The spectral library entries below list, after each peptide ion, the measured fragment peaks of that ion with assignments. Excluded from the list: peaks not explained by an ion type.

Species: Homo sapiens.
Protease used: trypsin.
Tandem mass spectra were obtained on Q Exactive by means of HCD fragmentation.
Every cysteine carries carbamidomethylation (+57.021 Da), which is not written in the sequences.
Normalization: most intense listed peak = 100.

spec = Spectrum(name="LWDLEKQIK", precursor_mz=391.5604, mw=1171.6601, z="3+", data={129.102: (44, "y1-H2O"), 159.091: (100, "immonium W"), 388.249: (27, "y3"), 645.380: (28, "y5"), 758.466: (28, "y6"), 873.493: (39, "y7")})
Match probability: 0.99

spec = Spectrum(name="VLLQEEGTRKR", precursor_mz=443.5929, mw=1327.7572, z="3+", data={175.119: (24, "y1"), 185.165: (38, "a2"), 213.160: (13, "b2"), 242.150: (3, "internal LQ"), 309.195: (4, "y5²⁺"), 438.241: (8, "y7²⁺"), 493.263: (11, "y8-H2O²⁺"), 493.759: (13, "y8-NH3²⁺"), 502.267: (33, "y8²⁺"), 549.798: (4, "y9-H2O²⁺"), 550.299: (12, "y9-NH3²⁺"), 558.809: (100, "y9²⁺"), 615.352: (35, "y10²⁺"), 729.398: (5, "y6-NH3"), 858.446: (4, "y7-NH3")})
Match probability: 0.99